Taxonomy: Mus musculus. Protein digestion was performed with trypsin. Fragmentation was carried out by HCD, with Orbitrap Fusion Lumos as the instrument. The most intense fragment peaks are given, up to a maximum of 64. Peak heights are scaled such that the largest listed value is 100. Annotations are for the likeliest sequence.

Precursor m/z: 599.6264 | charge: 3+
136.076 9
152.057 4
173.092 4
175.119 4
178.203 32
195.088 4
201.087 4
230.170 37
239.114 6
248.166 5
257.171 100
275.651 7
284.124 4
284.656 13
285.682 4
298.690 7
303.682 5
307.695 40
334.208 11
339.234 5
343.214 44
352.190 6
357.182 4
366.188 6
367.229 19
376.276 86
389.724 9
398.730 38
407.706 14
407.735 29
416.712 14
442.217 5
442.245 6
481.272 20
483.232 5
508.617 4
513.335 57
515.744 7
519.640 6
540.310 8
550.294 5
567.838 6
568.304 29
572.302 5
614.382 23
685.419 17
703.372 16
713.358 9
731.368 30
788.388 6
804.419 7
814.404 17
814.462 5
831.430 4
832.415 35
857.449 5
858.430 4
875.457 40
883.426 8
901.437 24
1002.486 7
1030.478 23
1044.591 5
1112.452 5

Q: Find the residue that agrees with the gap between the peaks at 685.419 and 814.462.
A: The residue mass of glutamate (E) is 129.043, which matches the gap of 129.043.

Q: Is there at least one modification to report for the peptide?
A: Yes, it carries a TMT 6/10/11-plex tag on the N-terminus, trioxidation on C6 and a TMT 6/10/11-plex tag on K11.

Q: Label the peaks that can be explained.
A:
m/z 376.28: y1 +K[+229.1629]
m/z 513.34: y2 +H
m/z 257.17: y2^2
m/z 614.38: y3 +T
m/z 307.70: y3^2
m/z 685.42: y4 +A
m/z 343.21: y4^2
m/z 814.46: y5 +E
m/z 407.74: y5^2
m/z 483.23: y6^2 +C[+47.9847]
m/z 367.23: b1 +[+229.1629]-H
m/z 481.27: b2 +N
m/z 568.30: b3 +S
m/z 284.66: b3^2
m/z 731.37: b4 +Y
m/z 366.19: b4^2
m/z 832.42: b5 +T
m/z 416.71: b5^2
m/z 1112.45: b7 +C[+47.9847]E
m/z 298.69: y3-H2O^2
m/z 334.21: y4-H2O^2
m/z 398.73: y5-H2O^2
m/z 550.29: b3-H2O
m/z 275.65: b3-H2O^2
m/z 713.36: b4-H2O
m/z 357.18: b4-H2O^2
m/z 814.40: b5-H2O
m/z 407.71: b5-H2O^2
m/z 339.23: a1
m/z 540.31: a3
m/z 703.37: a4
m/z 804.42: a5
m/z 173.09: int AT
m/z 201.09: int EA
m/z 239.11: int TH
m/z 136.08: Imm-Y
m/z 230.17: tag ion

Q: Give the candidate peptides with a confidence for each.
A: [+229.1629]-HNSYTC[+47.9847]EATHK[+229.1629] - very likely, 90%

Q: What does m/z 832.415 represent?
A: That's b5 at m/z 832.415, in other words the first 5 residues (HNSYT), charge 1+.